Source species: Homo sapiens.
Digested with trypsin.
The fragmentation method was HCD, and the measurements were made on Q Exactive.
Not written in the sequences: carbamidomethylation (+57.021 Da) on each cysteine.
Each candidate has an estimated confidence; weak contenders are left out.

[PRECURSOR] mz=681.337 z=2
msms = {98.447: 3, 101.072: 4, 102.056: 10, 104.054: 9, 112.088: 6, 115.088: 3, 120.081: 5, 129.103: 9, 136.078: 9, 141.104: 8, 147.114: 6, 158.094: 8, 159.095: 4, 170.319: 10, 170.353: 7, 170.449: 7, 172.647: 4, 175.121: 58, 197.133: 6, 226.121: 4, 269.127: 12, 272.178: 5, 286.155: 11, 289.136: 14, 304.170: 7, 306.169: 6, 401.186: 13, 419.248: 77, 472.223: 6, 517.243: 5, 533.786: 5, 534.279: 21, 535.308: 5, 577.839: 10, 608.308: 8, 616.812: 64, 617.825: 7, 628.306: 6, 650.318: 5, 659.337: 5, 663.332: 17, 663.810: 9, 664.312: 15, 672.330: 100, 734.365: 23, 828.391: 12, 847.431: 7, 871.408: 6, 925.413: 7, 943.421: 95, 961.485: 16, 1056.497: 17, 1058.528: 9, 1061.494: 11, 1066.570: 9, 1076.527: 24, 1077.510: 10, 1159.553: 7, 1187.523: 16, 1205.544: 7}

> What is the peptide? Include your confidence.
{"ERDNLAEDIMR": 0.99}

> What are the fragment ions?
y1 = 175.12, y3 = 419.25, y4 = 534.28, y5 = 663.33, y6 = 734.37, y7 = 847.43, y8 = 961.49, y9 = 1076.53, y10 2+ = 616.81, b2 = 286.16, b3 = 401.19, b5 = 628.31, b7 = 828.39, b8 = 943.42, b9 = 1056.50, b10 = 1187.52, y1-NH3 = 158.09, y2-NH3 = 289.14, y4-NH3 = 517.24, y10-NH3 2+ = 608.31, b2-NH3 = 269.13, b8-H2O = 925.41, a1 = 102.06, a10 = 1159.55, precursor-H2O 2+ = 672.33, immonium M = 104.05, immonium R-NH3 = 112.09

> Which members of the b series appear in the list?
b2, b3, b5, b7, b8, b9 and b10.